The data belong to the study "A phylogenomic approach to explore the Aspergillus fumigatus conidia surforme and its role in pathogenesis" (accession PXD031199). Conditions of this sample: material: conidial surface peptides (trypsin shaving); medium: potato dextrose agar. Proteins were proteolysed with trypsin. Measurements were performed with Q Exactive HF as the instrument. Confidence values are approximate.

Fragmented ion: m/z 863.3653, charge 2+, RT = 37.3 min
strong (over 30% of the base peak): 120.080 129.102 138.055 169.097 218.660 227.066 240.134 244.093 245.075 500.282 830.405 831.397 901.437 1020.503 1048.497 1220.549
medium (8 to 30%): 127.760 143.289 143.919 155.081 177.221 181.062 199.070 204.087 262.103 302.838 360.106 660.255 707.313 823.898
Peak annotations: 120.080 immonium F, 244.093 y2-18, 245.075 y2-17, 262.103 y2, 360.106 y3-17, 500.282 b4, 830.405 b7, 901.437 b8, 1020.503 a9, 1048.497 b9, 1220.549 b11
Shortlist:
1. RTIEQSDAFGDEDQD | 0.90
Modifications: none | Molecular formula: C69H104N20O32 | Error: +2.0 ppm | Matched intensity: 50% | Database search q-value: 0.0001 | Cleavage: one end was not made by the enzyme | Residues whose order the peaks leave open: R1-E4, Q5-D7, G10-D11, E12-D13, Q14-D15